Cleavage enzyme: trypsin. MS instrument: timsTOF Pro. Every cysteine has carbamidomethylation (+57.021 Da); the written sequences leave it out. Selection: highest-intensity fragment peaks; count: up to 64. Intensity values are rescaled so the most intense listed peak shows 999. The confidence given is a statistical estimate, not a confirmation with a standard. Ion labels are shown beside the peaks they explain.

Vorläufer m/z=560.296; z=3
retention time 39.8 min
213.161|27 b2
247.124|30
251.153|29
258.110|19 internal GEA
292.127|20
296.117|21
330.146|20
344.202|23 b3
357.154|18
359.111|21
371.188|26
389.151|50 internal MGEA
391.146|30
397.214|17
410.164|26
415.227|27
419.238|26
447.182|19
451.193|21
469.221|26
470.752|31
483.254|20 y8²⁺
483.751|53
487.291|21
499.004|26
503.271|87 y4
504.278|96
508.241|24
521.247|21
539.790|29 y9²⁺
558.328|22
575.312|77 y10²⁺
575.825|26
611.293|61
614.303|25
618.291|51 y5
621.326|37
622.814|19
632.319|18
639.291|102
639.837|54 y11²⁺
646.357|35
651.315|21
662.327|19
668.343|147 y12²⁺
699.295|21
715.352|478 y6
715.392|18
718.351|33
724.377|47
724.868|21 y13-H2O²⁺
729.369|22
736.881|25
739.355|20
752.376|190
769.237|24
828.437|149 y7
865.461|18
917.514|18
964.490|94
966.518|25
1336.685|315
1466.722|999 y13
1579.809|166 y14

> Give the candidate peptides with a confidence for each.
1. VIMGEALHLPDAAWR (prob. 0.99)

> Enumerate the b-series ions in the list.
b2 and b3.

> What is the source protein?
Inner membrane-spanning protein YciB (yciB, Q9A288), residues 103 to 117.

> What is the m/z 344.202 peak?
Assignment for m/z 344.202: b3, i.e. the first 3 residues (VIM), charge 1+.

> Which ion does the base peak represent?
It is y13 at m/z 1466.722: the last 13 residues (MGEALHLPDAAWR), charge 1+.